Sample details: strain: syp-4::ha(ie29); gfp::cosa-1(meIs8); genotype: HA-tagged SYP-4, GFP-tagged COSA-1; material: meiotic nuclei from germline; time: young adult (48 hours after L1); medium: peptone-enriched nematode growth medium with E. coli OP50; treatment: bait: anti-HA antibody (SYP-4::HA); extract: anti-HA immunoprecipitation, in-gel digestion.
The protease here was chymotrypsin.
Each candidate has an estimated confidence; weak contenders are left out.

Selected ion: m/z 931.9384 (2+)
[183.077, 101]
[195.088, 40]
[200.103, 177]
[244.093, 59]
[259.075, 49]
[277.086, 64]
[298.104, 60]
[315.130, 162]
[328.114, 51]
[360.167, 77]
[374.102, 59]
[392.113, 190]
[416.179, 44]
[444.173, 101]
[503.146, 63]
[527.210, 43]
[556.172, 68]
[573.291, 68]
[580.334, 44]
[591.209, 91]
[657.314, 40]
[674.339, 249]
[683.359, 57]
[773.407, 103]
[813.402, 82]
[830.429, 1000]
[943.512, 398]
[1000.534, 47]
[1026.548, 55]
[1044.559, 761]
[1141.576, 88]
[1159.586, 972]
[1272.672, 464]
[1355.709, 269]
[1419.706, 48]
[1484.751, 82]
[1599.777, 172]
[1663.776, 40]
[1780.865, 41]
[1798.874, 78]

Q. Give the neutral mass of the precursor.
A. The value is 1861.862 Da, the product of (m/z − 1.00728) and 2.

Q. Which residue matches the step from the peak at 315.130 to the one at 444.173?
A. The spacing comes out at 129.043. That corresponds to glutamate (E), residue mass 129.043.

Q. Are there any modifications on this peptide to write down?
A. Yes, modified as follows: oxidation on M5.

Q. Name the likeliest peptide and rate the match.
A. AQDEM(+15.99)IDTIGVTRGHGF
How sure: 99%

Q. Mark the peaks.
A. 183.077 b2-NH3; 195.088 GH internal; 200.103 b2; 244.093 QD internal; 259.075 EM(+15.99)-H2O internal; 277.086 EM(+15.99) internal; 298.104 b3-NH3; 315.130 b3; 360.167 y3; 374.102 DEM(+15.99)-H2O internal; 392.113 DEM(+15.99) internal; 416.179 a4; 444.173 b4; 527.210 b5-CH4SO; 573.291 y5; 591.209 b5; 657.314 y6-NH3; 674.339 y6; 773.407 y7; 813.402 y8-NH3; 830.429 y8; 943.512 y9; 1026.548 y10-H2O; 1044.559 y10; 1141.576 y11-H2O; 1159.586 y11; 1272.672 y12; 1355.709 y13-CH4SO; 1419.706 y13; 1484.751 y14-CH4SO; 1599.777 y15-CH4SO; 1663.776 y15

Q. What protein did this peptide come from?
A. Large ribosomal subunit protein uL3 (rpl-3, P50880), residues 212 to 228.

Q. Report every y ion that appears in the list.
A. y3, y5, y6, y7, y8, y9, y10, y11, y12, y13 and y15.

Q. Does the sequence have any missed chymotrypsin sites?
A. None were missed.

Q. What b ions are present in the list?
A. b2, b3, b4 and b5.